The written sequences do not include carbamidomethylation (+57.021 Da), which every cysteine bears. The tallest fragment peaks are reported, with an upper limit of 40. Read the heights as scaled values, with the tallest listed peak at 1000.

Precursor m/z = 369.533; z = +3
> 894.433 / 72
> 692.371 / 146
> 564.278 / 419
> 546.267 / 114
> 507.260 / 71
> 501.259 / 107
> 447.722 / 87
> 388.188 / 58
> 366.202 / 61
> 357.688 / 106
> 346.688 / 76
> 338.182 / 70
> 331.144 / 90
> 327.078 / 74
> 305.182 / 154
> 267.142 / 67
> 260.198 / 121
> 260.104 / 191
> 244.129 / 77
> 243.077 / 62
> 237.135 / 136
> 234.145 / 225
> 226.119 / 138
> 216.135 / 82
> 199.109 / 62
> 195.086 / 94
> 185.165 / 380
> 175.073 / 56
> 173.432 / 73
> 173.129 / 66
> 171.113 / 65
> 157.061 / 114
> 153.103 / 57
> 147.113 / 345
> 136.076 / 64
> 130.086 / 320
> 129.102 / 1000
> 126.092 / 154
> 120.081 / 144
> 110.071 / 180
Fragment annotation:
129.102,y1-H2O
130.086,y1-NH3
147.113,y1
185.165,a2
216.135,y2-H2O
234.145,y2
244.129,internal DK
260.104,internal GW[Oxidation]
305.182,y3
338.182,y6-NH3++
346.688,y6++
447.722,y8++
507.260,y4
546.267,y5-H2O
564.278,y5
692.371,y6
894.433,y8
ID: VLSDKGW[Oxidation]ASK [highly likely]
Molecular formula: C49H79N13O16
Calculated mass: 1105.5768 Da
Bonds covered: 7 of 9
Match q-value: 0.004
Protein: Elongation factor Tu (tuf, Q8R603)
Location: 35-44
Species: Fusobacterium nucleatum
Order not shown by the fragments: V1-L2, S3-D4

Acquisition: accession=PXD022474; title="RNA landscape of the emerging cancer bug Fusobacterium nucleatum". Sample from Fusobacterium nucleatum subsp. nucleatum ATCC 23726. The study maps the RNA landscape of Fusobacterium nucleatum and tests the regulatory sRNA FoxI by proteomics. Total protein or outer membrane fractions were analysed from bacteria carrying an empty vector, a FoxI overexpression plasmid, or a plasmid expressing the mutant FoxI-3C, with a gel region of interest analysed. The protein sample was treated with trypsin for digestion. The peptide ions were fragmented by HCD; the mass spectrometer was Orbitrap Fusion.